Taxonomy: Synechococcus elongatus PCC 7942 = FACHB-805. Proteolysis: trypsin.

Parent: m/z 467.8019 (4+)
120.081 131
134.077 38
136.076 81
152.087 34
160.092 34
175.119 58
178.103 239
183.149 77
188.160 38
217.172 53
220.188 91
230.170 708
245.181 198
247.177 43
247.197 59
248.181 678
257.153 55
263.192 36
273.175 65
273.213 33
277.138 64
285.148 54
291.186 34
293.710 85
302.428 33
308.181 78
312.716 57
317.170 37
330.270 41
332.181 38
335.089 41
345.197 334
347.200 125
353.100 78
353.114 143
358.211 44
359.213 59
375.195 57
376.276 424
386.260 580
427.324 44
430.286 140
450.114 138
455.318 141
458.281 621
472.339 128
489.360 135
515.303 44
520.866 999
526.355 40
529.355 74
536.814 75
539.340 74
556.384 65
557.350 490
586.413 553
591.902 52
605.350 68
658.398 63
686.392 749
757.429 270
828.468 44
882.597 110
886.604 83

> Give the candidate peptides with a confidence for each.
[TMT6plex]-DLVEAAPK[TMT6plex]PIK[TMT6plex] [99%]

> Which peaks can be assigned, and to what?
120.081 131 n/a
134.077 38 n/a
136.076 81 n/a
152.087 34 n/a
160.092 34 n/a
175.119 58 n/a
178.103 239 n/a
183.149 77 n/a
188.160 38 n/a
217.172 53 n/a
220.188 91 n/a
230.170 708 tag ion
245.181 198 y2++
247.177 43 n/a
247.197 59 n/a
248.181 678 n/a
257.153 55 n/a
263.192 36 n/a
273.175 65 n/a
273.213 33 n/a
277.138 64 n/a
285.148 54 n/a
291.186 34 n/a
293.710 85 y3++
302.428 33 n/a
308.181 78 n/a
312.716 57 n/a
317.170 37 n/a
330.270 41 n/a
332.181 38 n/a
335.089 41 n/a
345.197 334 b1
347.200 125 n/a
353.100 78 n/a
353.114 143 n/a
358.211 44 n/a
359.213 59 n/a
375.195 57 n/a
376.276 424 y1
386.260 580 n/a
427.324 44 int PK[TMT6plex]-CO
430.286 140 a2
450.114 138 n/a
455.318 141 int PK[TMT6plex]
458.281 621 b2
472.339 128 y4++
489.360 135 y2
515.303 44 n/a
520.866 999 y5++
526.355 40 int APK[TMT6plex]
529.355 74 a3
536.814 75 n/a
539.340 74 b3-H2O
556.384 65 y6++
557.350 490 b3
586.413 553 y3
591.902 52 y7++
605.350 68 n/a
658.398 63 a4
686.392 749 b4
757.429 270 b5
828.468 44 b6
882.597 110 n/a
886.604 83 n/a

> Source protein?
Large ribosomal subunit protein bL12 (rplL, Q31QK6), residues 93 to 103.

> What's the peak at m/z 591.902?
The annotation at m/z 591.902 is y7++, which stands for the last 7 residues (AAPKPIK), charge 2+.